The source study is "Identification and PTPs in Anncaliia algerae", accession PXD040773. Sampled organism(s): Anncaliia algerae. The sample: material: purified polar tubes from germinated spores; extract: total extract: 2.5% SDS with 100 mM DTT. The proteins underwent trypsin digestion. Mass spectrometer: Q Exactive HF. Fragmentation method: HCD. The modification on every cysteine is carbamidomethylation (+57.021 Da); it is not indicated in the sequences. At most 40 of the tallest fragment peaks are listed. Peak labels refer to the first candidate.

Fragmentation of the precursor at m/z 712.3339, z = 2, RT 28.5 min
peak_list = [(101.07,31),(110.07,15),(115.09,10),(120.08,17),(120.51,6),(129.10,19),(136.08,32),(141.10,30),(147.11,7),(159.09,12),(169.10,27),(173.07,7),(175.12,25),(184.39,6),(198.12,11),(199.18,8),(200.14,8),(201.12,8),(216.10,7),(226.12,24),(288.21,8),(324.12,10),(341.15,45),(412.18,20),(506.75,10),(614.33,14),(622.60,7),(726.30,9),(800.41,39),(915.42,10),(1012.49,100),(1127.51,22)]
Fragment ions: 175.12 y1, 288.21 y2, 614.33 y4, 800.41 y5, 915.42 y6, 1012.49 y7, 506.75 y7(2+), 1127.51 y8, 169.10 b2, 412.18 b4, 141.10 a2, 198.12 int(PQ-CO), 226.12 int(PQ), 341.15 int(PQD), 101.07 imm(Q), 136.08 imm(Y), 159.09 imm(W)
Best candidate: APQDPDWYYIR (99%)
Monoisotopic mass: 1422.6568 Da
Error: -2.5 ppm
Cleavages seen: 8 of 10
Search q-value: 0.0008
Protein: Ribosomal protein S19e (H312_01083, A0A059F2T8)
Residues: 45-55
Organism: Anncaliia algerae
Measured neutral mass: 1422.653 Da